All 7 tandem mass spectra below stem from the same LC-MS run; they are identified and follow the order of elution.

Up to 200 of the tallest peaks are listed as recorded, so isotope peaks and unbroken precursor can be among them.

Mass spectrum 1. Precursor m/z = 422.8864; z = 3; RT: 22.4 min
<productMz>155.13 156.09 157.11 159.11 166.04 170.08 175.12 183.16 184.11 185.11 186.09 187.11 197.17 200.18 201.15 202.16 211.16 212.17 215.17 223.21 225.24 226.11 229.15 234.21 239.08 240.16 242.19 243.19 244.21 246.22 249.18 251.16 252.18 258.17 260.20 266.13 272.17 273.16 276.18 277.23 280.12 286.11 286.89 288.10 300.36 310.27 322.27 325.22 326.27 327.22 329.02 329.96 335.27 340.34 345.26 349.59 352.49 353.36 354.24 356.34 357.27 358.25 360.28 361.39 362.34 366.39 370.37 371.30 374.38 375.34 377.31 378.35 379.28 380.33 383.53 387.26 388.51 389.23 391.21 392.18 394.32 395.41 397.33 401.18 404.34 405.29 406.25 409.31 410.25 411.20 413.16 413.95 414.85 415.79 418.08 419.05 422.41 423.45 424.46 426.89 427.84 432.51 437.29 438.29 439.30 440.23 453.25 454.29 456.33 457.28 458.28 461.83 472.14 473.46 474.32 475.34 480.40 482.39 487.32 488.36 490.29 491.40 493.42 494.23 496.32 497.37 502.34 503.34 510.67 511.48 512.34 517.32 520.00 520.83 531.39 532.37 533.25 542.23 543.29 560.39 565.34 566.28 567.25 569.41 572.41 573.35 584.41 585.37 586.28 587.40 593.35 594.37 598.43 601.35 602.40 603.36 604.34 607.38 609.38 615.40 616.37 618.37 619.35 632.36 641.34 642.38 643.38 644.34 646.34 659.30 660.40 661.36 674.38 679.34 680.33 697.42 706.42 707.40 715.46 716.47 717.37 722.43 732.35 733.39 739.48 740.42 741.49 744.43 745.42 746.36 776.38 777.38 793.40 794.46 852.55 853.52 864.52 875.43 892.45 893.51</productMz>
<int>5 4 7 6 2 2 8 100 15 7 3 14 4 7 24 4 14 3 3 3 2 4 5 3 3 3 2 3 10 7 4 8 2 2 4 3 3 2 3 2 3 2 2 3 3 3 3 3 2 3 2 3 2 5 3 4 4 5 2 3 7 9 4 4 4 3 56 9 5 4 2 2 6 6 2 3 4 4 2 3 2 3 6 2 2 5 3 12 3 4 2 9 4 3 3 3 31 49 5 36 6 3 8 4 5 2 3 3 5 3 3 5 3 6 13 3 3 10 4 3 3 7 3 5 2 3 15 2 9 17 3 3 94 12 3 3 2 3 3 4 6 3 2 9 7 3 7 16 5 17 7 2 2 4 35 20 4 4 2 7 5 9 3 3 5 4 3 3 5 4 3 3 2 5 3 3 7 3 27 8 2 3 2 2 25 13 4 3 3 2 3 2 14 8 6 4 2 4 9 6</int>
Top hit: EVGELHQNNVK
Confidence: confident
Other contenders: none
Observed mass: 1265.637 Da
Matched peaks: a2 201.15; b2-H2O 211.16; y6²⁺ 370.37; y7²⁺ 426.89; y4 474.32; y4 13C 475.34; y8-H2O²⁺ 482.39; b9-H2O²⁺ 502.34; b9²⁺ 511.48; y9²⁺ 520.00; y10²⁺ 569.41; y5-NH3 585.37; y5-NH3 13C 586.28; y5 602.40; y6 739.48; y6 13C 740.42; b7 793.40; b7 13C 794.46

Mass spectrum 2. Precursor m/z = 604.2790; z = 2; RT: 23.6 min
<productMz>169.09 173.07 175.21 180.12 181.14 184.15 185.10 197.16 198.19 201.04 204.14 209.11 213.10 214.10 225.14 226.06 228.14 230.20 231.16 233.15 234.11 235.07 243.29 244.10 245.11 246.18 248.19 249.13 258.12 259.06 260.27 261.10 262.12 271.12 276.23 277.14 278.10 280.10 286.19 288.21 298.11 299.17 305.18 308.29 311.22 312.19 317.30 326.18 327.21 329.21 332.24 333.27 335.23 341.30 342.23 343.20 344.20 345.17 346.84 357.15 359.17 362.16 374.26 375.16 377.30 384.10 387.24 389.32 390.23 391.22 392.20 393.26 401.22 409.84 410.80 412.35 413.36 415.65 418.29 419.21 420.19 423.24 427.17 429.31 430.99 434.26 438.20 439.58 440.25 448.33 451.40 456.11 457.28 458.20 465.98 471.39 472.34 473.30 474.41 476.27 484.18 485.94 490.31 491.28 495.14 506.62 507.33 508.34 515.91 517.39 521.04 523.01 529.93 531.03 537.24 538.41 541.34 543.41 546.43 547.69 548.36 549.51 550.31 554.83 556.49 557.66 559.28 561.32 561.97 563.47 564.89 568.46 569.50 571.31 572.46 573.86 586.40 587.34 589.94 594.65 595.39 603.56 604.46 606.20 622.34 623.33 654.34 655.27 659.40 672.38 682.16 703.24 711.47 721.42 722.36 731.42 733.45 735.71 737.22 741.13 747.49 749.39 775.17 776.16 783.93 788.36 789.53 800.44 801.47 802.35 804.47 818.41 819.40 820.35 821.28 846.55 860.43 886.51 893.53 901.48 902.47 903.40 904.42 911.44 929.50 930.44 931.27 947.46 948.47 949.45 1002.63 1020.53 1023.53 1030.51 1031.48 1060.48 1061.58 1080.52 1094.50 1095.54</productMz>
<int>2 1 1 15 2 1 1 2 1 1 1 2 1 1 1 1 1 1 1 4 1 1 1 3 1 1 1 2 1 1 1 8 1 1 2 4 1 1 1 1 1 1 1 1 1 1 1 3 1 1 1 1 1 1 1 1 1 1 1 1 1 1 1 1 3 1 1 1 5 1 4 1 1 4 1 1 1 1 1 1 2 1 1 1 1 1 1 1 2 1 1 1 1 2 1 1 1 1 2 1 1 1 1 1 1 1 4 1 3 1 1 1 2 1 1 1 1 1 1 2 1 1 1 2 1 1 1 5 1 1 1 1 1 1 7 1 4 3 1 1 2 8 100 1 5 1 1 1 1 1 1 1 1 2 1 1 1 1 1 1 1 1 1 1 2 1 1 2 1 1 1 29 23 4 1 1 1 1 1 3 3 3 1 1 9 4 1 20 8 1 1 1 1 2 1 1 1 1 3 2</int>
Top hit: IM(ox)EPVDDGSTK
Confidence: confident
Other contenders: none
Observed mass: 1206.543 Da
Matched peaks: y2-H2O 230.20; a2 233.15; y2 248.19; b2 261.10; y3 335.23; y4-H2O 374.26; b3 390.23; b3 13C 391.22; y4 392.20; y4 13C 393.26; y8²⁺ 409.84; y9²⁺ 474.41; y5 507.33; y5 13C 508.34; y10²⁺ 547.69; b5 586.40; y6 622.34; y6 13C 623.33; y7 721.42; y8-H2O 800.44; y8-H2O 13C 801.47; y8 818.41; y9-H2O 929.50; y9 947.46; y9 13C 948.47; y10 1094.50; y10 13C 1095.54

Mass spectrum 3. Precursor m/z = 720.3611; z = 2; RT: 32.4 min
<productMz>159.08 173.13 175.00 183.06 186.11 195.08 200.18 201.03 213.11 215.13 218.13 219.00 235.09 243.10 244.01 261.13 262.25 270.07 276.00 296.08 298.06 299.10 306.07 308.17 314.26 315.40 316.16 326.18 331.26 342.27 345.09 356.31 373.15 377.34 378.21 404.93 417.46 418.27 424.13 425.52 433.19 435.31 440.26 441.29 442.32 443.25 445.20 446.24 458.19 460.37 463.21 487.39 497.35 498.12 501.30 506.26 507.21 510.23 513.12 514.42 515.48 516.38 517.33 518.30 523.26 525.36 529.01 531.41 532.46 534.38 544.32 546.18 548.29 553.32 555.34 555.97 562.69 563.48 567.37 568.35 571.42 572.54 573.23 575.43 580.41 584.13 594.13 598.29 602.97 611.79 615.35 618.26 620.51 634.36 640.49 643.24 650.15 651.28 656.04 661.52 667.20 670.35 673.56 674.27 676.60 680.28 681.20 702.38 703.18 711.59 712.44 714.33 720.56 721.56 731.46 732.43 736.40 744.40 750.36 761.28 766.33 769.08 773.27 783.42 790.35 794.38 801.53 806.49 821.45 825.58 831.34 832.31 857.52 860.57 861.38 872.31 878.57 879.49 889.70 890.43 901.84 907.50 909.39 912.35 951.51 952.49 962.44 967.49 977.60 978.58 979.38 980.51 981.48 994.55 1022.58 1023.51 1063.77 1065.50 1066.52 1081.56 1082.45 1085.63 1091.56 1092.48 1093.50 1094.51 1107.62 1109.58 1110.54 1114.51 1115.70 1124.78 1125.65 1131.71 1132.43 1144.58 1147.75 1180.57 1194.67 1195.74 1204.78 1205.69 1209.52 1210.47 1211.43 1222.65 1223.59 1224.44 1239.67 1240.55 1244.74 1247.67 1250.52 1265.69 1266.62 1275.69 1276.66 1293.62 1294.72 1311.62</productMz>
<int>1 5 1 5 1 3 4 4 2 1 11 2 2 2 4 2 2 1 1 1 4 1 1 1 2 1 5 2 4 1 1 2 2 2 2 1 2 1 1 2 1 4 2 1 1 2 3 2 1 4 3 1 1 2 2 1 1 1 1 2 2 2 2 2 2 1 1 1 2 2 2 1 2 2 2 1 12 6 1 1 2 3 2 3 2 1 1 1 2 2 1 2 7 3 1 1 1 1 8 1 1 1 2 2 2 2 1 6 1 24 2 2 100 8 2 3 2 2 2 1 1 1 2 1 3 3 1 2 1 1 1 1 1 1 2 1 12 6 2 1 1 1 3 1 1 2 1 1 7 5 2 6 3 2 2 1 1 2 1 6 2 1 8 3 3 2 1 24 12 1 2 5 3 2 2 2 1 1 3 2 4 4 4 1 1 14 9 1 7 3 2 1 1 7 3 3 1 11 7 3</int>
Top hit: EADFVFRDEIAK
Confidence: confident
Other contenders: none
Observed mass: 1438.708 Da
Matched peaks: a2 173.13; b2-H2O 183.06; y2-H2O 200.18; b2 201.03; y2 218.13; y3-NH3 314.26; b3 316.16; y3 331.26; a4 435.31; y4-H2O 442.32; b4-H2O 445.20; y4 460.37; b4 463.21; a5 534.38; b5-H2O 544.32; y9²⁺ 562.69; y5 575.43; y10²⁺ 620.51; y11²⁺ 656.04; precursor-H2O²⁺ 711.59; y6 731.46; y7 878.57; y7 13C 879.49; y8 977.60; y8 13C 978.58; b8 980.51; b8 13C 981.48; a9 1081.56; b9-H2O 1091.56; y9-NH3 1107.62; b9 1109.58; b9 13C 1110.54; y9 1124.78; y9 13C 1125.65; a10 1194.67; b10 1222.65; b10 13C 1223.59; y10 1239.67; y10 13C 1240.55; b11-H2O 1275.69; b11 1293.62; b11 13C 1294.72

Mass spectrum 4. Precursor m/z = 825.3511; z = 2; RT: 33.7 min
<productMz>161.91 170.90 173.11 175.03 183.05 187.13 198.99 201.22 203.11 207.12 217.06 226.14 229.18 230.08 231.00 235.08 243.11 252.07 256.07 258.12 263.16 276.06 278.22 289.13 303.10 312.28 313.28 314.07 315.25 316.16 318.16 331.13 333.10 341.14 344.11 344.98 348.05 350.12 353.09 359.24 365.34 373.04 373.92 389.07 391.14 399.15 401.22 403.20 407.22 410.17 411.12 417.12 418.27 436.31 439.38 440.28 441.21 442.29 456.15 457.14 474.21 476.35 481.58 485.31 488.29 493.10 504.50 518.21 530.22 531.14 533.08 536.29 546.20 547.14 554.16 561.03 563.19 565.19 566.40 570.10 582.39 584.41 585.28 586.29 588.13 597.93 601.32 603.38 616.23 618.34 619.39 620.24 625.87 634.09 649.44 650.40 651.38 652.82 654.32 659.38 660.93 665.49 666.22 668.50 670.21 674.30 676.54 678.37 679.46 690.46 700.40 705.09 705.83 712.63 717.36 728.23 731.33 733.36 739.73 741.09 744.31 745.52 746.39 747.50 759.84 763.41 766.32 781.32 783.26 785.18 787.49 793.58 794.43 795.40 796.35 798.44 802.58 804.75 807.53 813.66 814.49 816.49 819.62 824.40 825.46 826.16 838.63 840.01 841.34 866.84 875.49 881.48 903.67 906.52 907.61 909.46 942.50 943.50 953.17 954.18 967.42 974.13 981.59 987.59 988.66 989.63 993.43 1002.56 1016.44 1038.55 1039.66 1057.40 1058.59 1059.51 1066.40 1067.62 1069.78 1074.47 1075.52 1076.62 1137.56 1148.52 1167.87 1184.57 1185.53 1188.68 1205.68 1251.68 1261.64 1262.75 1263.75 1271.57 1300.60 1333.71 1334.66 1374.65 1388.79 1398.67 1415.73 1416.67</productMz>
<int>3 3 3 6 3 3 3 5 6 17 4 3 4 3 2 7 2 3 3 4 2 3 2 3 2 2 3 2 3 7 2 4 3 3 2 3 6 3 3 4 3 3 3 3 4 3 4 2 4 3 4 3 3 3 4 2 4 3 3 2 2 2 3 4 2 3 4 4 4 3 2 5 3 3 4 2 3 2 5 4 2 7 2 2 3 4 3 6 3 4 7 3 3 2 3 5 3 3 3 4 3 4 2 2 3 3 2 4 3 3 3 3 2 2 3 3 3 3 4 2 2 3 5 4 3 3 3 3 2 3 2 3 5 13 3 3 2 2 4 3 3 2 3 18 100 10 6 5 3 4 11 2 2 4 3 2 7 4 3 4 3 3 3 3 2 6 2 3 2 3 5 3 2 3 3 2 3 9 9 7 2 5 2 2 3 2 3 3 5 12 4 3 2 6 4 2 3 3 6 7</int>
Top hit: SFDDQDEYNEFIK
Confidence: confident
Other contenders: none
Observed mass: 1648.688 Da
Matched peaks: a2 207.12; b2-H2O 217.06; b2 235.08; b3 350.12; y3 407.22; y4 536.29; y5 650.40; precursor-H2O²⁺ 816.49; y7 942.50; y7 13C 943.50; y8 1057.40; y8 13C 1058.59; y9 1185.53; y10 1300.60; y11 1415.73

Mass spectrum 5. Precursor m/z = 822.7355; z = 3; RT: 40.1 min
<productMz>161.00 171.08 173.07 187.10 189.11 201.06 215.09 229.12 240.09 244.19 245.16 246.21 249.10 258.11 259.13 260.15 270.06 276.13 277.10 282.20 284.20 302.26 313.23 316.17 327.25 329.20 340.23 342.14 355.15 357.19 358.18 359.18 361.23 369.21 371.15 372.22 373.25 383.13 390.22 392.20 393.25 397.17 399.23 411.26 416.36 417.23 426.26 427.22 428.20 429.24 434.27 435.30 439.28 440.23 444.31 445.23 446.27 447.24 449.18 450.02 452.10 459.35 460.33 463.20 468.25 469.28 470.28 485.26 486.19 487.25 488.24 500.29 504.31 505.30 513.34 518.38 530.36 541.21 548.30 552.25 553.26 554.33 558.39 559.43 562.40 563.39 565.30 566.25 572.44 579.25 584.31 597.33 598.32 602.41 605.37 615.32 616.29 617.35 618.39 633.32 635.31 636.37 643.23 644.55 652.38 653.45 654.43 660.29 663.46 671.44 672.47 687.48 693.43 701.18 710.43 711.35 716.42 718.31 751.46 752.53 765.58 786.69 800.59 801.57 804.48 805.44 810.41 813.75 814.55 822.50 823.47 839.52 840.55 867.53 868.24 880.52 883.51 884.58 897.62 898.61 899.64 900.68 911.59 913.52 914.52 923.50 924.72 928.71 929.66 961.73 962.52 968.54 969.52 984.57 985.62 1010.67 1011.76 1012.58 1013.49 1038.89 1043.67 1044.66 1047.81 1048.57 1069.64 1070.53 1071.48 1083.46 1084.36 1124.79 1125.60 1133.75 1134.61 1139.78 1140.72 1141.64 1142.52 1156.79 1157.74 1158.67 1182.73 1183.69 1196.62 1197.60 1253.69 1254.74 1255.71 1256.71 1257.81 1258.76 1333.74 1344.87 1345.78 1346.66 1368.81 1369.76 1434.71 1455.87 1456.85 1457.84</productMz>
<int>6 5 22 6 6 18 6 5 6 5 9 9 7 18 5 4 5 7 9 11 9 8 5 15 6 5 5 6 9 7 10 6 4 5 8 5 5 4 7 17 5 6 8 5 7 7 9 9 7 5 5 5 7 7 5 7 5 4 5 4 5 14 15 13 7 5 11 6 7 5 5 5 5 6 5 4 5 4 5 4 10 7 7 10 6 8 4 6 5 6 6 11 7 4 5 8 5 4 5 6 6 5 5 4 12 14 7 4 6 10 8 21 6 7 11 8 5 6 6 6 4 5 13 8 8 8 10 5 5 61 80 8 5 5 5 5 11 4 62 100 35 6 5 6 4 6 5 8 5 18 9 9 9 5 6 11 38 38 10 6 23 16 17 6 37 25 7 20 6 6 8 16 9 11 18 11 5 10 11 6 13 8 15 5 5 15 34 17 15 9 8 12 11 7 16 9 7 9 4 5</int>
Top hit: SLTAATGMDALTHAIEGYTTAGASR
Confidence: confident
Other contenders: none
Observed mass: 2465.185 Da
Matched peaks: b2 201.06; y2-NH3 245.16; b3-H2O 284.20; b3 302.26; y3-NH3 316.17; y4 390.22; b5-H2O 426.26; y6 562.40; b7 602.41; y7 663.46; b14²⁺ 671.44; y16²⁺ 810.41; y9 883.51; y9 13C 884.58; y19²⁺ 961.73; y20²⁺ 1011.76; y21²⁺ 1047.81; y22²⁺ 1083.46; y11 1125.60; y23²⁺ or b12 1133.75; y12 1196.62; y12 13C 1197.60; y13 1333.74; y14 1434.71

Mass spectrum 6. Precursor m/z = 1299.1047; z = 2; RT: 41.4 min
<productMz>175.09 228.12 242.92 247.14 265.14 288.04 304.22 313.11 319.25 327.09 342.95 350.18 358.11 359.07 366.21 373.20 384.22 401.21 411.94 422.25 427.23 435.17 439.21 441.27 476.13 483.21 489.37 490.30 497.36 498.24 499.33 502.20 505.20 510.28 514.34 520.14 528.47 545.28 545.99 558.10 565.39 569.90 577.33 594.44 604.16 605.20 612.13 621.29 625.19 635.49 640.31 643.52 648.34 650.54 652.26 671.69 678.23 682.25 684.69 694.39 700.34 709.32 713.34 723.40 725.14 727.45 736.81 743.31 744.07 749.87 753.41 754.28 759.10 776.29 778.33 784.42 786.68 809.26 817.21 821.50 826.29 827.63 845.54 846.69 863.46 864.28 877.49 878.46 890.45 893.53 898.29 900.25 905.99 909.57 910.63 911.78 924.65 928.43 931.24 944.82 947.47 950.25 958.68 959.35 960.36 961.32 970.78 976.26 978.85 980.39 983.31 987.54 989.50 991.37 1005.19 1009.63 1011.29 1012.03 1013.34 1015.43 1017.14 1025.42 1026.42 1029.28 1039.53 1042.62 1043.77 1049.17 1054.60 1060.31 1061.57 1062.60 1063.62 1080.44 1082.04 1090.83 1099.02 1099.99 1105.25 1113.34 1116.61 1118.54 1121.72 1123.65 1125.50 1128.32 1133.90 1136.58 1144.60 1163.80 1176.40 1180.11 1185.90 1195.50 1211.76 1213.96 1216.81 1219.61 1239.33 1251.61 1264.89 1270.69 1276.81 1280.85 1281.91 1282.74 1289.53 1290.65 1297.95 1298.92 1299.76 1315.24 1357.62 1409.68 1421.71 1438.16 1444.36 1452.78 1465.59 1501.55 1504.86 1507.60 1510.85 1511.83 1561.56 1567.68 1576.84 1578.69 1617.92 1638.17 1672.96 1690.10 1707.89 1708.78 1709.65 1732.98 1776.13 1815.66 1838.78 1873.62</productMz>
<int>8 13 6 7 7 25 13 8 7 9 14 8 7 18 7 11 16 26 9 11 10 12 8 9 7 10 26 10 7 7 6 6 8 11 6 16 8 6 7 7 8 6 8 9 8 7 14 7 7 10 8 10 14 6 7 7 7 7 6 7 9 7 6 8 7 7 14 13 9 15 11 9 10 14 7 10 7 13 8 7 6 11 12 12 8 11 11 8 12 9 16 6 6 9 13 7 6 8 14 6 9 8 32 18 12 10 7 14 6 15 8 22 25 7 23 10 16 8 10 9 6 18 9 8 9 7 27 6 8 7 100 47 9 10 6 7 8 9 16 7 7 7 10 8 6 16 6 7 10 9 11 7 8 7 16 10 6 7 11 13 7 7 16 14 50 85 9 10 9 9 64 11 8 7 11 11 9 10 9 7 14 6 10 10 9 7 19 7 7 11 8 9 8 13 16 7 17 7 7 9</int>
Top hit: GVMIFPNMMGETLDPSTGDDGLTAK
Confidence: confident
Other contenders: none
Observed mass: 2596.195 Da
Matched peaks: b3 288.04; y3 319.25; a4 373.20; b4 401.21; y5 489.37; y5 13C 490.30; y8 776.29; y9 877.49; b8 890.45; y10-NH3 947.47; y11 1061.57; y11 13C 1062.60; y21²⁺ 1099.02; y12 1176.40; y24²⁺ 1270.69; y13 1289.53; b13 1421.71; y16 1576.84; y17 1707.89; y18 1838.78

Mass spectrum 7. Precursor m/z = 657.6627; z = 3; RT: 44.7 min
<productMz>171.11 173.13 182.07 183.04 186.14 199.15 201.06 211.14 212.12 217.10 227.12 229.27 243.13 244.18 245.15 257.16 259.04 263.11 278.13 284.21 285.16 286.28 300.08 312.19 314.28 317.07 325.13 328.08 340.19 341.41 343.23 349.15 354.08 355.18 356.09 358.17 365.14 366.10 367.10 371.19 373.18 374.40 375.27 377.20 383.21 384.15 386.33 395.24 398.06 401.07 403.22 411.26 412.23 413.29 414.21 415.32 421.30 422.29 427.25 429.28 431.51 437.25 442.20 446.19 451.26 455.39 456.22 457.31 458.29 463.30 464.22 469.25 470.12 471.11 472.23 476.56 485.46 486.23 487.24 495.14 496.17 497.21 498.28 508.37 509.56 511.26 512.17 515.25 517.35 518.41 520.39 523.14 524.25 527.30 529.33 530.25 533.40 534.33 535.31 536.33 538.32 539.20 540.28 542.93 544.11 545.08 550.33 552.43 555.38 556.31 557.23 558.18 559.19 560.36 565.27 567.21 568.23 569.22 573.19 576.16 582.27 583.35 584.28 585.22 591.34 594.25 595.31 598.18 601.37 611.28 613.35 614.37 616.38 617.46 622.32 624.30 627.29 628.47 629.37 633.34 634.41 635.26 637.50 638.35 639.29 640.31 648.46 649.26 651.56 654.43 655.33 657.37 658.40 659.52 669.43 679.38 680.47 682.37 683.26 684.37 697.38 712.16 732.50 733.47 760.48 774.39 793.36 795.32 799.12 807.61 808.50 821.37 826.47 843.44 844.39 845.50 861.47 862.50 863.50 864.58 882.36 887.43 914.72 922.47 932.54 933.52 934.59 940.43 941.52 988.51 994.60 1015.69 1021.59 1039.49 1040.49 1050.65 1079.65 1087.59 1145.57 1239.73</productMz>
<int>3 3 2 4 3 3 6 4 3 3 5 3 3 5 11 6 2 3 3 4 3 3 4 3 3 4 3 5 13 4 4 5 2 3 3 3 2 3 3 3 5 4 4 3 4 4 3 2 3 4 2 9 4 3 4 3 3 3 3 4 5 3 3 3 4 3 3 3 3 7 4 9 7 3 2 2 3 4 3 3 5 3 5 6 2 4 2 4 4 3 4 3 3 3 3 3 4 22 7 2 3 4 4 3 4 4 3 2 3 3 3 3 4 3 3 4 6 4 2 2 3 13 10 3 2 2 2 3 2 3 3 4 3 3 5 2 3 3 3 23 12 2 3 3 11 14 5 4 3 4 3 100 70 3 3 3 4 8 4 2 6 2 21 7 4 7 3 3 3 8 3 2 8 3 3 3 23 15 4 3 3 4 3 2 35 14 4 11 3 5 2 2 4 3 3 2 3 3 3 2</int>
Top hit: EDLPLEENVAEVVANAMK
Confidence: confident
Other contenders: none
Observed mass: 1969.966 Da
Matched peaks: a2 217.10; b2-H2O 227.12; b2 245.15; y2 278.13; b3-H2O 340.19; y3 349.15; b3 358.17; b4-H2O 437.25; y4 463.30; y5-NH3 517.35; b9²⁺ 520.39; y5 534.33; y5 13C 535.31; b5-H2O 550.33; y6-NH3 616.38; y6 633.34; y6 13C 634.41; b6-H2O 679.38; b6 697.38; y7 732.50; y7 13C 733.47; y15²⁺ 807.61; b7 826.47; y8 861.47; y8 13C 862.50; b8-H2O 922.47; y9 932.54; y9 13C 933.52; b8 940.43; b8 13C 941.52; b9 1039.49; y11 1145.57; b11 1239.73

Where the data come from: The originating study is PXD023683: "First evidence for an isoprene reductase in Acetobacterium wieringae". Recorded for this sample: organism: enrichment culture (Acetobacterium wieringae and Comamonas sp.); material: cells; medium: H2/bicarbonate minimal medium; treatment: no isoprene; time: 10 days. Proteins were subjected to digestion with trypsin. Spectra from Orbitrap Fusion Lumos, fragmentation method HCD. Fragment masses are of low resolution, good to about 0.5 m/z.